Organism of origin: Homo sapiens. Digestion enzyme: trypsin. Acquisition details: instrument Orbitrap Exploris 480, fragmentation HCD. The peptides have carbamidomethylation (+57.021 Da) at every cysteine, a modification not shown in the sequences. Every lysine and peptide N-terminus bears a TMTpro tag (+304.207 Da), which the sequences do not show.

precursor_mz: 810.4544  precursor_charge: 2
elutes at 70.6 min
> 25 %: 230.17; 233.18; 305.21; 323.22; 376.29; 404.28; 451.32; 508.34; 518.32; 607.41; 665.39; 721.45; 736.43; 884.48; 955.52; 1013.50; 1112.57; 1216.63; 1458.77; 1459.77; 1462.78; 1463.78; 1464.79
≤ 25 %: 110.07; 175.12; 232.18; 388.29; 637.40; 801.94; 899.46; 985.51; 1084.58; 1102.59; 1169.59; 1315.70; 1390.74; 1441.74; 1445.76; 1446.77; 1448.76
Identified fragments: 451.32 y1 +K | 508.34 y2 +G | 607.41 y3 +V | 721.45 y4 +N | 884.48 y5 +M[Dioxidation] | 955.52 y6 +A | 1102.59 y7 +F | 1216.63 y8 +N | 404.28 b1 +V | 518.32 b2 +N | 665.39 b3 +F | 736.43 b4 +A | 899.46 b5 +M[Dioxidation] | 1013.50 b6 +N | 1112.57 b7 +V | 1169.59 b8 +G | 376.29 a1 | 637.40 a3 | 985.51 a6 | 1084.58 a7 | 801.94 prec-NH3(2+) | 305.21 tag ion
Sequences that fit:
1. VNFAM[Dioxidation]NVGK | fairly high, 90%
Mods: dioxidation on M5; Chemical formula: C59[13C]14H120N14[15N]4O20S; Calculated monoisotopic mass: 1618.8998 Da; Error: -3.4 ppm; Share of listed intensity explained: 60%; Bond coverage: 8 of 8; Taxon: Homo sapiens; Residues the ladder does not order: none